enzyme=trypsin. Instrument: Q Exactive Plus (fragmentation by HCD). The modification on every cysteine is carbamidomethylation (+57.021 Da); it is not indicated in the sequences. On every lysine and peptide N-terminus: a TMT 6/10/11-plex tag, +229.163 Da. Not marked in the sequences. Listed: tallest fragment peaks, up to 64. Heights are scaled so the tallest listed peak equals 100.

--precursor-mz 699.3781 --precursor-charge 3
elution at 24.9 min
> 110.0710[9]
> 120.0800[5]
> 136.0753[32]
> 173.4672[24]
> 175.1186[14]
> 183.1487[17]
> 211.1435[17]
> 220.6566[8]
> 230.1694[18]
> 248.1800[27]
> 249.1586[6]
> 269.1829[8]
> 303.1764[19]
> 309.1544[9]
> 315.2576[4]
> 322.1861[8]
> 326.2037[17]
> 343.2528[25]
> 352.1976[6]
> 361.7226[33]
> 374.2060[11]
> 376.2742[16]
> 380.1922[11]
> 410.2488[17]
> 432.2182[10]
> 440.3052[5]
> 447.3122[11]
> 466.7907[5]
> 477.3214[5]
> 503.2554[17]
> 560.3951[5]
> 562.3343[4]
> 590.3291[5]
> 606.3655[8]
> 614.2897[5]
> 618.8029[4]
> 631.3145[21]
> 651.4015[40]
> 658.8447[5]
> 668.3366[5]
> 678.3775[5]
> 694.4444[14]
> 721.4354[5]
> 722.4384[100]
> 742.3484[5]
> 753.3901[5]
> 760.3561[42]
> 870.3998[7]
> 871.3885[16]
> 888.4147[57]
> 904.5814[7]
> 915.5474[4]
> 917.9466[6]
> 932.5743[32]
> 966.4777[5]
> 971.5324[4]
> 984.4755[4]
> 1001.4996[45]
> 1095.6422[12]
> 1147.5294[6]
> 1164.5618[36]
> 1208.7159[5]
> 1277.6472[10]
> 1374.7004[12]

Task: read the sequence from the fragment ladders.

The 3+ precursor ion, m/z 699.3781, has neutral mass 2095.112 Da.

For the y series, read from the C-terminus and start from water plus a proton (19.018):
y1 175.1186: +156.1008 = R
y2 303.1764: +128.0578 = Q
y3 432.2182: +129.0418 = E
y4 503.2554: +71.0372 = A
y5 631.3145: +128.0591 = Q
y6 760.3561: +129.0416 = E
y7 888.4147: +128.0586 = Q
y8 1001.4996: +113.0849 = L/I
y9 1164.5618: +163.0622 = Y
y10 1277.6472: +113.0854 = L/I
y11 1374.7004: +97.0532 = P
MH+ minus the last y ion: 721.42 = a stretch of undetermined residues

b ladder, starting at 1.007 for a proton, read from the N-terminus:
b1 343.2528: +342.2455 = L/I with the terminal +229.16
b2 440.3052: +97.0524 = P
b4 651.4015: +211.0963 = a gap, perhaps N + P
b5 722.4384: +71.0369 = A
b7 932.5743: +210.1359 = a gap, perhaps L/I + P
b8 1095.6422: +163.0679 = Y
b9 1208.7159: +113.0737 = L/I

Combined: LP[211.0963 Da]APLYLQEQAEQR. These steps give only the mass of each gap. I and L are not distinguished.

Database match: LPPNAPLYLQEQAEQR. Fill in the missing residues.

211.0963 = PN (calculated 211.096)
The peptide's calculated mass is 2095.126 Da.

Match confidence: 99%
Annotation: {"136.0753": "immonium Y", "175.1186": "y(1)", "183.1487": "internal PL-CO", "211.1435": "internal PL", "230.1694": "tag ion", "303.1764": "y(2)", "309.1544": "internal PPN", "315.2576": "a(1)", "343.2528": "b(1)", "374.2060": "internal PLY", "380.1922": "internal PPNA", "432.2182": "y(3)", "440.3052": "b(2)", "503.2554": "y(4)", "590.3291": "internal PPNAPL", "614.2897": "y(5)-NH3", "631.3145": "y(5)", "651.4015": "b(4)", "694.4444": "a(5)", "722.4384": "b(5)", "742.3484": "y(6)-H2O", "760.3561": "y(6)", "870.3998": "y(7)-H2O", "871.3885": "y(7)-NH3", "888.4147": "y(7)", "904.5814": "a(7)", "915.5474": "b(7)-NH3", "932.5743": "b(7)", "984.4755": "y(8)-NH3", "1001.4996": "y(8)", "1095.6422": "b(8)", "1147.5294": "y(9)-NH3", "1164.5618": "y(9)", "1208.7159": "b(9)", "1277.6472": "y(10)", "1374.7004": "y(11)"}